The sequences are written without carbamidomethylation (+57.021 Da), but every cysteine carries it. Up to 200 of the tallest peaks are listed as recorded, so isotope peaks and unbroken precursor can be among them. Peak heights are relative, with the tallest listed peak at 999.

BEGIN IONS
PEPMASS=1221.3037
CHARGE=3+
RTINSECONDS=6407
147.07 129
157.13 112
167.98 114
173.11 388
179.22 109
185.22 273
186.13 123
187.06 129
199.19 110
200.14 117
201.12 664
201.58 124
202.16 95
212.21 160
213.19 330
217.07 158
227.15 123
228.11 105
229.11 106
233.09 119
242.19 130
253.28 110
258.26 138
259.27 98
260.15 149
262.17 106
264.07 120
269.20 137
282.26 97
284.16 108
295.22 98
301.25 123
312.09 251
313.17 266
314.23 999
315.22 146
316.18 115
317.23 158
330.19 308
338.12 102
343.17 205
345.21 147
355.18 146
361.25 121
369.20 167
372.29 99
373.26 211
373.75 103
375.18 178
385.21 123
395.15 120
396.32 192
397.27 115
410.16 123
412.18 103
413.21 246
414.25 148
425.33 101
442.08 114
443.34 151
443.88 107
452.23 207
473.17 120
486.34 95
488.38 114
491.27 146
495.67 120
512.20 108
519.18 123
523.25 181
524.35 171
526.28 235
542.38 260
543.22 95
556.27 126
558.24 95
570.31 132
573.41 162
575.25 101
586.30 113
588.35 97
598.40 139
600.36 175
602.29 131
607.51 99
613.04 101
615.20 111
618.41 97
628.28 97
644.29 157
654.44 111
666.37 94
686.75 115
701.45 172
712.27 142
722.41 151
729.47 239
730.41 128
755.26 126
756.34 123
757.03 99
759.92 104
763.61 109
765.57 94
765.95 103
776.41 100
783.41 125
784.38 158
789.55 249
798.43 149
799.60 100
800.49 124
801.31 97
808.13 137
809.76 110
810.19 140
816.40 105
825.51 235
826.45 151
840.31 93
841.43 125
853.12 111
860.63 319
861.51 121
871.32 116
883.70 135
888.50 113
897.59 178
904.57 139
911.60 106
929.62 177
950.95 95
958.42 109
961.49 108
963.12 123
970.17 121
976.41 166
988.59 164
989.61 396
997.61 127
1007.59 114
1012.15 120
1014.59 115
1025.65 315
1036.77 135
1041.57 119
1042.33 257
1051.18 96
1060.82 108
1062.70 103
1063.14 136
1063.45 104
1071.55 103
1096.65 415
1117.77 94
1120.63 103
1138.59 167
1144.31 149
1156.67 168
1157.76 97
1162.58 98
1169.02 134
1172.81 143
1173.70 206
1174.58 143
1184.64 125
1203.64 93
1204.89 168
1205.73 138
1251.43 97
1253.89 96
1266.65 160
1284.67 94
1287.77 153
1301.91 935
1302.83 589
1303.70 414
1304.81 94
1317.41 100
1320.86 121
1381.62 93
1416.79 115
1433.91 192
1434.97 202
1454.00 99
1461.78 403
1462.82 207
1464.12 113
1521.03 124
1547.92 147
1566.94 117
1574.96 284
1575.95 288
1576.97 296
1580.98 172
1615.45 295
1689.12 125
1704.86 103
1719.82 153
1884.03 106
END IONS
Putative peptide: SLLVEPEGLEKEEIFNFLLCPSGAEASESLLLK
Estimated confidence: near certain, 99%
Mods: only the fixed ones
Calculated mass: 3660.8848 Da
Precursor error: +1.2 ppm
Matched intensity: 21%
Backbone bonds with an ion: 16 of 32
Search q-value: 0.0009
Precursor neutral mass: 3660.889 Da
Stretches of unproven order: S1-L2, V4-E5, P6-G8, L9-K11, E12-I14, F15-L18, C20-G23, S27-E28
Fragment ions:
- y1, 147.07
- a2, 173.11
- b2, 201.12
- b3, 314.23
- y3, 373.26
- y4, 486.34
- b5, 542.38
- b5 iso1, 543.22
- y5, 573.41
- b11++, 598.40
- y7, 789.55
- b8, 825.51
- b8 iso1, 826.45
- y8, 860.63
- y8 iso1, 861.51
- y9, 989.61
- b23++, 1301.91
- y14, 1461.78
- y14 iso1, 1462.82
- b14, 1566.94
- y15, 1574.96
- y15 iso1, 1575.95

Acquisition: Proteins were cut into peptides with trypsin. The data were collected using HCD fragmentation. MS2 resolution: low (0.5 m/z tolerance).